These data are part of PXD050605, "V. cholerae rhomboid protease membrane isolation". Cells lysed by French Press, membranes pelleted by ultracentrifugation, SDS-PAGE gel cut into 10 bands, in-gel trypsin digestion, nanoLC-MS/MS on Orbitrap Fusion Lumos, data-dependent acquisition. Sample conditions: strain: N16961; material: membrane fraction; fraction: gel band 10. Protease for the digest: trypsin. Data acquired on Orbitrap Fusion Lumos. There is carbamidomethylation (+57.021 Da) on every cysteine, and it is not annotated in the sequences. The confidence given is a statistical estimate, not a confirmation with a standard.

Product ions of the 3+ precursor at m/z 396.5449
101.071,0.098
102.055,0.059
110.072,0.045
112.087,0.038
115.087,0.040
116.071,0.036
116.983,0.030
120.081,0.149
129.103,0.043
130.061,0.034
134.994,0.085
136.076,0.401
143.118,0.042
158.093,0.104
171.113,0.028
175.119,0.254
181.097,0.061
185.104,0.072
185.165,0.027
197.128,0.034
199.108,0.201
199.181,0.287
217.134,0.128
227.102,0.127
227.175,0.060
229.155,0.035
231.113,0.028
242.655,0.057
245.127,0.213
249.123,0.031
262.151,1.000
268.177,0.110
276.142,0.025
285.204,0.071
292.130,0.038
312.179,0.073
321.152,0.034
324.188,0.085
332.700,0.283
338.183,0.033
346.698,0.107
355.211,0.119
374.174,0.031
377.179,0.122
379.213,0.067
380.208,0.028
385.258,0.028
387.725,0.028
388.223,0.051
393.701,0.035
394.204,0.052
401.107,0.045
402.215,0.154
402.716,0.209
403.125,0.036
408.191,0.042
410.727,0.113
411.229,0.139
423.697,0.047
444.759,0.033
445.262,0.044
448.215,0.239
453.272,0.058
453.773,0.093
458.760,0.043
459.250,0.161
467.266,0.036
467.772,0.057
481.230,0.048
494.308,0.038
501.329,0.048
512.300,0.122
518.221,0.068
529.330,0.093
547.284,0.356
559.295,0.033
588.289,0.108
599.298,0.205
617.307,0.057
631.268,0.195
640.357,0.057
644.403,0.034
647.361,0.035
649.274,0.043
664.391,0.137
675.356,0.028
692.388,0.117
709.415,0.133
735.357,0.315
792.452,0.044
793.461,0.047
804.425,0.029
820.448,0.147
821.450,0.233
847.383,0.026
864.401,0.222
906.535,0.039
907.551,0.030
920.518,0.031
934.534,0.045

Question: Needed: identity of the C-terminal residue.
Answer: Arginine, R.

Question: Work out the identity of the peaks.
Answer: 175.12 is y1; 312.18 is y2; 459.25 is y3; 588.29 is y4; 735.36 is y5; 864.40 is y6; 481.23 is y7++; 227.18 is b2; 453.27 is b4; 158.09 is y1-NH3; 423.70 is y6-H2O++; 199.18 is a2; 102.06 is E immonium; 110.07 is H immonium; 112.09 is R-NH3 immonium; 120.08 is F immonium

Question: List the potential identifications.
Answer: LLPEFEFHR
Confidence: 99%
Probable co-eluting peptide: KRPFYQIVVADSR, charge 4, m/z 395.47; its peaks: 262.15 is y2; 285.20 is b2; 377.18 is y3; 448.22 is y4; 547.28 is y5; 692.39 is b5; 820.45 is b6